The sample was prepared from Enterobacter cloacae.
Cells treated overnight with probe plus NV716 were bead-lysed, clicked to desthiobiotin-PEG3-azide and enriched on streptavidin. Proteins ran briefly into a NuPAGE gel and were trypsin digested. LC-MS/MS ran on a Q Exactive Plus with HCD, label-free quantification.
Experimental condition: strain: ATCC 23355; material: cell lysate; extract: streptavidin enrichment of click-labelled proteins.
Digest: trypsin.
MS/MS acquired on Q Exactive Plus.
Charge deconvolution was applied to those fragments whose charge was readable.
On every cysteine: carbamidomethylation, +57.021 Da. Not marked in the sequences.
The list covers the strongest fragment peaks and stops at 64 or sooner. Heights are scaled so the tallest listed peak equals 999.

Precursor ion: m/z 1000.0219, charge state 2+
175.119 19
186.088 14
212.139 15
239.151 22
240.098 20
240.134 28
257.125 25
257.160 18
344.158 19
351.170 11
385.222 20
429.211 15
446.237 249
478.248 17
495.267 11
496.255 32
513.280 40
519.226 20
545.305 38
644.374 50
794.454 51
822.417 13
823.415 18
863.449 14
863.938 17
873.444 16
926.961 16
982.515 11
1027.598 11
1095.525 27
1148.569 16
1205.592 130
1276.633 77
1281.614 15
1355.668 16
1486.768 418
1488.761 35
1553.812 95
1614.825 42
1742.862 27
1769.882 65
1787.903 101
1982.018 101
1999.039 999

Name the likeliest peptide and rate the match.
KQQQPLAGFQNDVVPSSR, 99%

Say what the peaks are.
- prec, 1999.039
- y_14, 1486.768
- y_4, 446.237
- y_11, 1205.592
- b_14, 1553.812
- y_12, 1276.633
- b_7, 794.454
- y_6, 644.374
- y_15, 1614.825
- b_4, 513.280
- y_5, 545.305
- b_4-17, 496.255
- b_2-17, 240.134
- internal-QQ, 257.125
- b_2-18, 239.151
- b_3, 385.222
- y_1, 175.119
- b_2, 257.160
- y_8, 873.444
- b_12, 1355.668
- y_10, 1148.569
- y_4-17, 429.211
- b_4-18, 495.267

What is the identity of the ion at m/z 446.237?
Identity of m/z 446.237: y_4 - the last 4 residues (PSSR), charge 1+.

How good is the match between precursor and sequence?
The expected m/z is 1000.0214, making the error +0.5 ppm.

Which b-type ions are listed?
b2, b3, b4, b7, b12 and b14.

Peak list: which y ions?
y1, y4, y5, y6, y8, y10, y11, y12, y14 and y15.